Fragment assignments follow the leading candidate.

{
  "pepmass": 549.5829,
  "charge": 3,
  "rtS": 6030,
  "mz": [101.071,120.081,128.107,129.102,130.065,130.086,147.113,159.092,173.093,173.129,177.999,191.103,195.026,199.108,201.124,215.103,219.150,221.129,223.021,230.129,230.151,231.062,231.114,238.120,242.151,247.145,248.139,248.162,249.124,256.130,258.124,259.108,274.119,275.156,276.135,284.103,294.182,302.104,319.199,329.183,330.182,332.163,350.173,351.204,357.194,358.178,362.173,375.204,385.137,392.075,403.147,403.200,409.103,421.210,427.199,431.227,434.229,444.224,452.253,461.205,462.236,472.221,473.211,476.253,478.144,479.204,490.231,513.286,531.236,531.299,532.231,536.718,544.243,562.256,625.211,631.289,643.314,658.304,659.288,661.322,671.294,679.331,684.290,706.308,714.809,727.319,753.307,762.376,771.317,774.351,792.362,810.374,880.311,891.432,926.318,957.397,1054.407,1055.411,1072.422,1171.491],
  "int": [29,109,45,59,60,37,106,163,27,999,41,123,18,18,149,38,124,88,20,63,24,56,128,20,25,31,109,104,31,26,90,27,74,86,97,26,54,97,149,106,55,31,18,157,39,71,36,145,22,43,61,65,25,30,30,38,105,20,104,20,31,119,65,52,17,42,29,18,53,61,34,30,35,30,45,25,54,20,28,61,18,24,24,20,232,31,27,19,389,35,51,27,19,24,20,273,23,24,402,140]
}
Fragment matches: y1 +K 147.11, y2 +F 294.18, y3 +G 351.20, y4 +T 452.25, y5²⁺ +P 275.16, y6 +C(+119.00) 771.32, y7 +W 957.40, y7²⁺ 479.20, y8 +D 1072.42, y8²⁺ 536.72, y9 +V 1171.49, b2 +SI 201.12, b3 +Q 329.18, b4 +F 476.25, y1-H2O 129.10, y1-NH3 130.09, y5-H2O 531.30, y6-H2O 753.31, y8-H2O 1054.41, y11-H2O²⁺ 714.81, a2 173.13, PT internal 199.11, VD internal 215.10, FV-CO internal 219.15, PTG-H2O internal 238.12, IQ internal 242.15, FV internal 247.15, QF-CO internal 248.14, PTG internal 256.13, QF internal 276.14, FVD internal 362.17, QFV internal 375.20, PTGF internal 403.20, WC(+119.00) internal 409.10, C(+119.00)PTG internal 478.14, QFVD internal 490.23, immonium Q 101.07, immonium F 120.08, immonium W 159.09, y8-H2O isotope 1055.41
ID: SIQFVDWC(+119.00)PTGFK (90%)
Modified residues: cysteinylation on C8 | Formula: C75H107N17O21S2 | Monoisotopic mass: 1645.7269 Da | Precursor error: -0.0 ppm | Backbone bonds with an ion: 11 of 12 | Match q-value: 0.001 | Order not fixed by the main ion series: S1-I2

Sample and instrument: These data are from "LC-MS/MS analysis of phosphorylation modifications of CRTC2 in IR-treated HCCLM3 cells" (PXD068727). Taxonomy: Homo sapiens. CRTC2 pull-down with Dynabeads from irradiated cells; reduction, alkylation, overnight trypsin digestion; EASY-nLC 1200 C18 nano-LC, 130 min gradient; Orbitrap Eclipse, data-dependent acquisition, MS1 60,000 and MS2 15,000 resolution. Sample conditions: strain: HCCLM3; material: cells; treatment: ionizing irradiation; extract: CRTC2 pull-down, tryptic digest. Protease: trypsin. Recorded with HCD fragmentation (instrument: Orbitrap Eclipse).